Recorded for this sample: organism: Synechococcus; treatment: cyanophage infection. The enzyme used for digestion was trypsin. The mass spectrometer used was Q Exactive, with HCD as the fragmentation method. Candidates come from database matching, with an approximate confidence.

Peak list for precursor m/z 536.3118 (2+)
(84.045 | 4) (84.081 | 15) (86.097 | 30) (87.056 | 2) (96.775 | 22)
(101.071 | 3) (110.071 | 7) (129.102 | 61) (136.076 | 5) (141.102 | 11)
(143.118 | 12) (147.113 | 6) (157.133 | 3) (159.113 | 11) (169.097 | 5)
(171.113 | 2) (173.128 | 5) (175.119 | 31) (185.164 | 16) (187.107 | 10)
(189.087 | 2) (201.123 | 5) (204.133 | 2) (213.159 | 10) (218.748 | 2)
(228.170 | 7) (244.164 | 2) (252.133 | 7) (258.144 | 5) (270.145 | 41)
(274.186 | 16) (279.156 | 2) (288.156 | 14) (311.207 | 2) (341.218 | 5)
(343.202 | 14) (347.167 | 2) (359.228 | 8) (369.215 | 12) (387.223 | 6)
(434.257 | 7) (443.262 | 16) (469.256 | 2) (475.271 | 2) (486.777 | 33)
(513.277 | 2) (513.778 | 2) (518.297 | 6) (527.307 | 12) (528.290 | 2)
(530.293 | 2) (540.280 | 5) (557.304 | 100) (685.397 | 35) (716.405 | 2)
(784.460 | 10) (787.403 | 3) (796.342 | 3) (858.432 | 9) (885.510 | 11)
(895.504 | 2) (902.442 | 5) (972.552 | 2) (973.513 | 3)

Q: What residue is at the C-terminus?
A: That is arginine (R).

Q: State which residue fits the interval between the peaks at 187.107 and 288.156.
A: Taking the difference yields 101.049, in agreement with threonine (T), residue mass 101.048.

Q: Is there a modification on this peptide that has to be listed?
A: No, there is none to report.

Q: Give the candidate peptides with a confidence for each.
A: VSTVKPLGDR
Reliability: very strong
Could also be: n/a

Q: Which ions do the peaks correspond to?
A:
84.081	immonium K-NH3
86.097	immonium L/I
143.118	internal LG-CO
159.113	a2
169.097	b2-H2O
171.113	internal LG
173.128	internal TV-CO
175.119	y1
187.107	b2
189.087	internal ST
201.123	internal TV
228.170	internal VK
270.145	b3-H2O
279.156	y5²⁺
288.156	b3
343.202	y6²⁺
347.167	y3
359.228	a4
369.215	b4-H2O
387.223	b4
434.257	y8-H2O²⁺
443.262	y8²⁺
486.777	y9²⁺
527.307	precursor-H2O²⁺
540.280	y5-NH3
557.304	y5
685.397	y6
784.460	y7
885.510	y8
972.552	y9

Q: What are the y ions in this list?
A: y1, y3, y5, y6, y7, y8 and y9.

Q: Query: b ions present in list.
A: b2, b3 and b4.

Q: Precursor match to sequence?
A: With a calculated m/z of 536.3115, the error comes to +0.6 ppm.

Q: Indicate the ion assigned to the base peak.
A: The signal at m/z 557.304 corresponds to y5, namely the last 5 residues (PLGDR), charge 1+.